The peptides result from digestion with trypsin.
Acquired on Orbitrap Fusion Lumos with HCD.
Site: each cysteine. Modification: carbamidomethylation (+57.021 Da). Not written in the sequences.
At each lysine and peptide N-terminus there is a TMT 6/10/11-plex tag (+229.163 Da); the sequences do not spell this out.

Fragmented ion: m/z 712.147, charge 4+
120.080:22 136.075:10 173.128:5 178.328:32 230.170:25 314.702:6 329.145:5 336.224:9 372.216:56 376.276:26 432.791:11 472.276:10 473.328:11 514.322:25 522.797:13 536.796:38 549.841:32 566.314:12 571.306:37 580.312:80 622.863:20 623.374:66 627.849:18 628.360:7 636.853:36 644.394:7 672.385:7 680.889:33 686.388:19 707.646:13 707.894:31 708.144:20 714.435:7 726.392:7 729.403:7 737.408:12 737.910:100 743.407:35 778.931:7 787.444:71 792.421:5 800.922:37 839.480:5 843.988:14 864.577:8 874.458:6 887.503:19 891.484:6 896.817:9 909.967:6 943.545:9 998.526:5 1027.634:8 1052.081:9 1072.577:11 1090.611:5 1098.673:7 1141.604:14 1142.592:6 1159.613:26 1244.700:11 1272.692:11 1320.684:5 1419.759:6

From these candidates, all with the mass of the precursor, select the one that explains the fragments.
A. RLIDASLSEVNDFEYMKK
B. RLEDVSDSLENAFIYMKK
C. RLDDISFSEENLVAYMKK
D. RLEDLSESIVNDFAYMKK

Answer: D (RLEDLSESIVNDFAYMKK). The b and y ions that match come to 6 for A, 10 for B, 10 for C and 29 for D.

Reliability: confident
Marked peaks: 120.080 is F immonium; 136.075 is Y immonium; 230.170 is whole tag; 314.702 is b3²⁺; 329.145 is int(VND); 372.216 is b4²⁺; 376.276 is y1; 432.791 is y3²⁺; 472.276 is b6²⁺; 514.322 is y4²⁺; 536.796 is b7²⁺; 549.841 is y5²⁺; 571.306 is b8-H2O²⁺; 580.312 is b8²⁺; 623.374 is y6²⁺; 627.849 is b9-H2O²⁺; 636.853 is b9²⁺; 680.889 is y7²⁺; 686.388 is b10²⁺; 707.646 is prec-H2O⁴⁺; 707.894 is prec-NH3⁴⁺; 708.144 is prec-NH3⁴⁺ 13C; 726.392 is b4-NH3; 729.403 is y8-NH3²⁺; 737.910 is y8²⁺; 743.407 is b11²⁺; 778.931 is y9-NH3²⁺; 787.444 is y9²⁺; 800.922 is b12²⁺; 839.480 is b5-NH3; 843.988 is y10²⁺; 864.577 is y3; 874.458 is b13²⁺; 887.503 is y11²⁺; 909.967 is b14²⁺; 943.545 is b6; 1027.634 is y4; 1052.081 is y14²⁺; 1072.577 is b7; 1098.673 is y5; 1141.604 is b8-H2O; 1142.592 is b8-NH3; 1159.613 is b8; 1244.700 is a9; 1272.692 is b9